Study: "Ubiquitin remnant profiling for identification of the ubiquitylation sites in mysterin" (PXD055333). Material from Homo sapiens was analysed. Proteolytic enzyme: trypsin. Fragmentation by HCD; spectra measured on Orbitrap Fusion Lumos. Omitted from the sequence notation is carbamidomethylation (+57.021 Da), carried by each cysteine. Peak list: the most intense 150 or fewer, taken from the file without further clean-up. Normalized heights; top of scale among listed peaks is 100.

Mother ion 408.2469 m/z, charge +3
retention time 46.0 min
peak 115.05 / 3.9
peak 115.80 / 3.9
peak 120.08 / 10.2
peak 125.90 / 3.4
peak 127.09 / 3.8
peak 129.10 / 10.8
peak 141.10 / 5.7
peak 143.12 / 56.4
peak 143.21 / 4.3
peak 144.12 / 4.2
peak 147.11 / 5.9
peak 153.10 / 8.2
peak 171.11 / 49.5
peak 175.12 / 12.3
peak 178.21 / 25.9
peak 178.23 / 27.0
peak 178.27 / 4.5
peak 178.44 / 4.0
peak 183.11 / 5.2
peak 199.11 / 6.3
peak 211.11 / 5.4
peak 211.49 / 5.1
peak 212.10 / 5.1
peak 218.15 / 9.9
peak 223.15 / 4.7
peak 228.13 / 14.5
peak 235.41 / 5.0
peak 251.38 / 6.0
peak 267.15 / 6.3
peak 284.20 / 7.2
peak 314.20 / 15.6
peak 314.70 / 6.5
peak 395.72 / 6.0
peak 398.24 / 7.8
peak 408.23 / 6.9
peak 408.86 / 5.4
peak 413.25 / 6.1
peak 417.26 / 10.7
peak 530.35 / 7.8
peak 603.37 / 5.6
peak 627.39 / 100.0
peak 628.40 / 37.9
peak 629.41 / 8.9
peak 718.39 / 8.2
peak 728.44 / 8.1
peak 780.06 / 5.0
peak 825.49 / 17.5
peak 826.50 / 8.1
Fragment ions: y1 175.12 | y2 417.26 | y3 530.35 | y4 627.39 | y4(2+) 314.20 | y5 728.44 | y6 825.49 | y6(2+) 413.25 | b2 171.11 | b3 284.20 | b4 398.24 | b2-H2O 153.10 | a2 143.12 | internal-PT 199.11 | internal-NP 212.10 | internal-LN 228.13 | a2 13C 144.12 | y4(2+) 13C 314.70 | y4 13C 628.40
Candidate peptides:
  AVLNPTPIK(gg)R 0.99
Formula: C54H95N17O15
Precursor mass error: -0.4 ppm
Bond coverage: 8 of 9
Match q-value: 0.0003
Protein match: Rho-related GTP-binding protein RhoG (RHOG, P84095)
Position in protein: 175-184
Species: Homo sapiens
Stretches of unproven order: A1-V2